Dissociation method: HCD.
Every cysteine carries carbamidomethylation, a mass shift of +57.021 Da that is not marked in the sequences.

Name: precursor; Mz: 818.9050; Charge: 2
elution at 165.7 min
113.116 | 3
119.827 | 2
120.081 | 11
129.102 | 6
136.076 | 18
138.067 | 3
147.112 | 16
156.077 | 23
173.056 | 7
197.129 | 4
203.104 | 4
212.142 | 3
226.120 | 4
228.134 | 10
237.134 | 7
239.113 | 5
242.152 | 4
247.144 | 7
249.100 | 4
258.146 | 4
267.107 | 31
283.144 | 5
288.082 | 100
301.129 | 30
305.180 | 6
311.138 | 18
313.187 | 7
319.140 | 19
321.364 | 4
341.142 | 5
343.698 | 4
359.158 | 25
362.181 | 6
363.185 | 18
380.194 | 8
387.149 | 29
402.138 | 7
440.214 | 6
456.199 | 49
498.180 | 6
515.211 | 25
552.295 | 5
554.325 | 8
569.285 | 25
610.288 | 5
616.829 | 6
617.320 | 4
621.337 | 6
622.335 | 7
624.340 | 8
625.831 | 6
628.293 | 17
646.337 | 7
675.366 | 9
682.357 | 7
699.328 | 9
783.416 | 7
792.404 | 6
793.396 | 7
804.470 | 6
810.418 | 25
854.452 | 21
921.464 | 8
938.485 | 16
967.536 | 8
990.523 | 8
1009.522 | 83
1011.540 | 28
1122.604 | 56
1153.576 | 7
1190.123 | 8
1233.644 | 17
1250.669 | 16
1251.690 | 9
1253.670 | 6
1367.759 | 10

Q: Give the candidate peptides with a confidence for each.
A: {"DGDVQLAQQLLHYH": "99%"}

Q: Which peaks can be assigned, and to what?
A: immonium Y = 136.076; y(1)-H2O = 138.067; y(1) = 156.077; b(2) = 173.056; internal VQ = 228.134; internal QL = 242.152; b(3) = 288.082; y(2)-H2O = 301.129; internal QLA = 313.187; y(2) = 319.140; a(4) = 359.158; b(4) = 387.149; y(3) = 456.199; b(5)-NH3 = 498.180; b(5) = 515.211; y(4) = 569.285; b(6)-H2O = 610.288; y(10)-NH3++ = 617.320; y(10)++ = 625.831; b(6) = 628.293; y(11)++ = 675.366; y(5) = 682.357; b(7) = 699.328; y(6)-NH3 = 793.396; y(6) = 810.418; y(7)-NH3 = 921.464; y(7) = 938.485; y(8) = 1009.522; y(9) = 1122.604; y(10)-NH3 = 1233.644; y(10) = 1250.669

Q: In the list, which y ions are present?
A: y1, y2, y3, y4, y5, y6, y7, y8, y9, y10 and y11.

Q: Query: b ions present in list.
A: b2, b3, b4, b5, b6 and b7.

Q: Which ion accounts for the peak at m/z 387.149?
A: m/z 387.149 represents b(4), namely the first 4 residues (DGDV), charge 1+.